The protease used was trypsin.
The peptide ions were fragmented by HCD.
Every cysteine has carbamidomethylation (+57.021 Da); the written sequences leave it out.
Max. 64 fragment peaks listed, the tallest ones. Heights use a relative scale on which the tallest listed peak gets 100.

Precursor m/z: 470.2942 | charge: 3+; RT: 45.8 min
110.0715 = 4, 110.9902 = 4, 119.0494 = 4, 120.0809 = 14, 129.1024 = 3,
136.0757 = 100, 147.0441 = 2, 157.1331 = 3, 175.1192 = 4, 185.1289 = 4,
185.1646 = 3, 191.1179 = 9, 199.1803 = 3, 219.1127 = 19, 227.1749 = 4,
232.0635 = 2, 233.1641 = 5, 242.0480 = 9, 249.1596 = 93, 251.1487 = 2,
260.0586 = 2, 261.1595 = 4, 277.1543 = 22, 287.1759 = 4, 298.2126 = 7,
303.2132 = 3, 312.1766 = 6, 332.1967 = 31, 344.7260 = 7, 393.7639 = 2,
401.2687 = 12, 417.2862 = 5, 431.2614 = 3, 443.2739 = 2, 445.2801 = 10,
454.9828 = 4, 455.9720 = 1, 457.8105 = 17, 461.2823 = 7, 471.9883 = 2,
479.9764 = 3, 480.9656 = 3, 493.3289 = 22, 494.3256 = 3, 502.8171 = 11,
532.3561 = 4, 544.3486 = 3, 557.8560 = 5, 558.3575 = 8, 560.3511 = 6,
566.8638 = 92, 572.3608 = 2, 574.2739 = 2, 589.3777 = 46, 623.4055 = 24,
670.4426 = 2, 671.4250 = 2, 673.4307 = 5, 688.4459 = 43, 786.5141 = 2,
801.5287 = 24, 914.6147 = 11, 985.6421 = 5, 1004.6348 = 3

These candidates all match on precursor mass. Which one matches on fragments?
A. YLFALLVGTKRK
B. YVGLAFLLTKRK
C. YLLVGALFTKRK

Answer: A
The matched b and y ions number 14 for A, 3 for B and 5 for C.

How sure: 99%
Peaks accounted for:
m/z 120.08: imm F
m/z 129.10: y1-H2O+
m/z 136.08: imm Y
m/z 157.13: int(AL-CO)
m/z 185.13: int(AL)
m/z 191.12: int(FA-CO)
m/z 199.18: int(LL-CO)
m/z 219.11: int(FA)
m/z 227.17: int(LL)
m/z 233.16: int(LF-CO)
m/z 249.16: a2+
m/z 261.16: int(LF)
m/z 277.15: b2+
m/z 298.21: int(ALL)
m/z 303.21: y2+
m/z 332.20: int(LFA)
m/z 344.73: y6++
m/z 401.27: y7++
m/z 443.27: int(GTKR)
m/z 445.28: int(LFAL)
m/z 457.81: y8++
m/z 493.33: y9++
m/z 532.36: y4+
m/z 557.86: y10-H2O++
m/z 566.86: y10++
m/z 589.38: y5+
m/z 623.41: y11++
m/z 671.43: y6-NH3+
m/z 688.45: y6+
m/z 801.53: y7+
m/z 914.61: y8+
m/z 985.64: y9+